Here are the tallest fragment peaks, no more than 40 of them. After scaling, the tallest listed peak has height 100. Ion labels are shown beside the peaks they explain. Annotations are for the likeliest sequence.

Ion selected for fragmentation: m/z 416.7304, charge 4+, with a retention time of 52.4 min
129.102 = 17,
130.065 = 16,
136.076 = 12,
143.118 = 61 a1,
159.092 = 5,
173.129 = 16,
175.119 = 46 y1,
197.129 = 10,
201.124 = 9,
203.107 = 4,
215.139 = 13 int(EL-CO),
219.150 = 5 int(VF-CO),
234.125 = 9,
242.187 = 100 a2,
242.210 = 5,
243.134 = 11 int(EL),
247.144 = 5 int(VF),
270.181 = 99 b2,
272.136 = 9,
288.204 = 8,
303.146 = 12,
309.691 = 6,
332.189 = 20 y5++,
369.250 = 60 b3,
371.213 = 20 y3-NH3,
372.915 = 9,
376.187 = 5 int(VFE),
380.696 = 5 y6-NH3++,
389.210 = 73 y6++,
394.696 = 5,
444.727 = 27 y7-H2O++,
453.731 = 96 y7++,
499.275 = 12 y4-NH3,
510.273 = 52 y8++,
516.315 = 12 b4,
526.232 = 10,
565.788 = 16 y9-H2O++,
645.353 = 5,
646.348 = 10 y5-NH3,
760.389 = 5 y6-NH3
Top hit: [Carbamidomethyl]-LVVFELENFQGRR
Certainty: 0.75
Other contenders: none of these, probability 0.25
Observed mass: 1662.892 Da

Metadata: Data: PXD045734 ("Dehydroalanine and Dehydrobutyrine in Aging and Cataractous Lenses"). Sampled organism(s): Homo sapiens. Sample conditions: material: lens fiber cells; extract: urea-insoluble fraction; lens region: outer nucleus. The protease here was trypsin. Fragmentation: HCD; instrument: Q Exactive.